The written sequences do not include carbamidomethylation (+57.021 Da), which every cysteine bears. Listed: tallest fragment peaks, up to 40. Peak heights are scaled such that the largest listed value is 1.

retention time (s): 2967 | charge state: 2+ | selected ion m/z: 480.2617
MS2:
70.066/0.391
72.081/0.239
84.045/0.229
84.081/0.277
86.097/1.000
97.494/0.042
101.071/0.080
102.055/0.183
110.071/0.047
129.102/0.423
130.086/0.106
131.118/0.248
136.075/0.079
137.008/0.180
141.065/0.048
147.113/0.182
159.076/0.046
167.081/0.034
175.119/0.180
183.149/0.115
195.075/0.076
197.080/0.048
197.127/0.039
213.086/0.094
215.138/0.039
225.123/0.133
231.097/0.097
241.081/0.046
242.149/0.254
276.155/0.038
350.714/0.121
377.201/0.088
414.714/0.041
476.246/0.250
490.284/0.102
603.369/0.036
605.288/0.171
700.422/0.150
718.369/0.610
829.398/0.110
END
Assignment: LQLEATER
Est. probability: 80%
Other possibilities: something else, 20%
Precursor neutral mass: 958.509 Da
Interpreted peaks:
86.097 → immonium L/I
718.369 → y6+
242.149 → b2+
476.246 → y4+
84.045 → immonium E-H2O
102.055 → immonium E
175.119 → y1+
605.288 → y5+
225.123 → b2-NH3+
829.398 → y7-NH3+
231.097 → internal TE
213.086 → internal TE-H2O
101.071 → immonium Q
414.714 → y7-H2O++

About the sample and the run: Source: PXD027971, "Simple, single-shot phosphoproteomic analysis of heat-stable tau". Organisms in this study: Macaca mulatta and Rattus norvegicus. Experimental condition: material: dorsolateral prefrontal cortex; time: 7 years of age; age group: young; extract: heat-stable fraction, total lysate (unenriched). Peptides were generated by digestion with trypsin. Instrument used: Q Exactive.